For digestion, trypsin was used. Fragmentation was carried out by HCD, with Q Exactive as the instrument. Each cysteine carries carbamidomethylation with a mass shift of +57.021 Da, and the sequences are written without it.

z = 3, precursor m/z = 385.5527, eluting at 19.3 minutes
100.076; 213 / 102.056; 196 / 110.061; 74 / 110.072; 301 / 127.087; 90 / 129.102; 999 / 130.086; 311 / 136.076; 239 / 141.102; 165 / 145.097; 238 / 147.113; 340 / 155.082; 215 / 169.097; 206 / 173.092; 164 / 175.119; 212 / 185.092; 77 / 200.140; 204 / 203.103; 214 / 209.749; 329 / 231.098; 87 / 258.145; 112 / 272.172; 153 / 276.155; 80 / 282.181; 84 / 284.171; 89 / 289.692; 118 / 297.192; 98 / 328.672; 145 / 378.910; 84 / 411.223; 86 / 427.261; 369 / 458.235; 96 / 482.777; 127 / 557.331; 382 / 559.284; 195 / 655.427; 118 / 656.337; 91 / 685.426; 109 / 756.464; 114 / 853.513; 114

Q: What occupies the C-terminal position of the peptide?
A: Lysine, written K.

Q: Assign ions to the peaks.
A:
y(1) 147.113
y(2) 276.155
y(5) 557.331
y(6) 685.426
y(7) 756.464
y(8) 853.513
y(8)^2 427.261
b(2) 173.092
y(1)-H2O 129.102
y(1)-NH3 130.086
y(2)-H2O 258.145
y(9)-H2O^2 482.777
b(2)-H2O 155.082
a(2) 145.097
internal PAL 282.181
internal PAK 297.192
internal PALE 411.223
immonium E 102.056

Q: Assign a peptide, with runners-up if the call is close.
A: ATEPAKPALEK (99%)

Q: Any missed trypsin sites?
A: Missed sites: 0.